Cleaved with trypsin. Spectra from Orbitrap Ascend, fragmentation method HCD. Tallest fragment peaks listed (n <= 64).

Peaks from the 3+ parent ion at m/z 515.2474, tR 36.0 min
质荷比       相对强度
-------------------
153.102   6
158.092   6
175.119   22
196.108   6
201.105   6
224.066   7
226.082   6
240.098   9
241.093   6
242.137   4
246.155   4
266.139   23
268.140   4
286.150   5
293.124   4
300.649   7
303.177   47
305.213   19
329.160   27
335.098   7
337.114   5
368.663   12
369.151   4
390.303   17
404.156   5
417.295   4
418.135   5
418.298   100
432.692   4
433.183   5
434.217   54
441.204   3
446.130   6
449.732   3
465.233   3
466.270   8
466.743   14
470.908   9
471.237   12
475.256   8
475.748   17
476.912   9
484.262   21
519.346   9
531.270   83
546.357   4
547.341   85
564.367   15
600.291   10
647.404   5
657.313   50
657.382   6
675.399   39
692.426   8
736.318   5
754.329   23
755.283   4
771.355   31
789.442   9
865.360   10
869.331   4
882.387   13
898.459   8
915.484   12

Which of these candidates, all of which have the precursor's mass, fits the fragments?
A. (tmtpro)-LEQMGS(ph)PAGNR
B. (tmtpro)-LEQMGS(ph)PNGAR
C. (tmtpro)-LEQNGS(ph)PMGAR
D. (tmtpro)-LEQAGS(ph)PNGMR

C fits best. b and y ions matched: 5 for A, 7 for B, 12 for C and 5 for D.

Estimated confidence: firm
Marked peaks:
y1	175.119
y2	246.155
y3	303.177
y4	434.217
y5	531.270
y5^2+	266.139
y7	755.283
y8	869.331
b1	418.298
b2	547.341
b3	675.399
b4	789.442
y1-NH3	158.092
y3-NH3	286.150
y6-H3PO4	600.291
y6-H3PO4^2+	300.649
y7-H3PO4	657.313
y7-H3PO4^2+	329.160
y8-H3PO4	771.355
b3-H2O	657.382
b6-H3PO4	915.484
a1	390.303
a2	519.346
a3	647.404
intact tag	305.213